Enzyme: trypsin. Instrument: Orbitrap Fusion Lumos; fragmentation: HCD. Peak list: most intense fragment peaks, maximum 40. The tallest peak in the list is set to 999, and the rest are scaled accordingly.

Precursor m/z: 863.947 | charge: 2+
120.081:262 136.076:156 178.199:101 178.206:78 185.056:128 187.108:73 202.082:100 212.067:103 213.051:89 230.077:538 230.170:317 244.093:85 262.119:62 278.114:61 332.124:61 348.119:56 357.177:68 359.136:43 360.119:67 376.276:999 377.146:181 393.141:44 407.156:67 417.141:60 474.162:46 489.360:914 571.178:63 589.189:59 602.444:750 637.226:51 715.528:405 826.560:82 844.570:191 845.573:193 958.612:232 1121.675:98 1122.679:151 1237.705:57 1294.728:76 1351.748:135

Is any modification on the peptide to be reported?
Yes. Present: a TMT 6/10/11-plex tag on K13.

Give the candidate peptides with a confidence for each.
1. DNFGGDYNELLLK[TMT6plex] (confidence 99%)

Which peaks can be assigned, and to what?
120.08 (F immonium), 136.08 (Y immonium), 202.08 (a2), 212.07 (b2-18), 213.05 (b2-17), 230.08 (b2), 230.17 (cleaved tag), 244.09 (int. NE), 262.12 (int. NF), 278.11 (int. YN), 357.18 (int. NEL), 359.14 (b3-18), 360.12 (b3-17), 376.28 (y1), 377.15 (b3), 393.14 (int. DYN), 407.16 (int. YNE), 417.14 (b4-17), 474.16 (b5-17), 489.36 (y2), 589.19 (b6-17), 602.44 (y3), 715.53 (y4), 826.56 (y5-18), 844.57 (y5), 845.57 (y5+i), 958.61 (y6), 1121.68 (y7)

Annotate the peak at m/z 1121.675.
m/z: 1121.675 | Ion: y7 | Description: the last 7 residues (YNELLLK), charge 1+

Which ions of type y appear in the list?
y1, y2, y3, y4, y5, y6 and y7.

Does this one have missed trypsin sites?
No.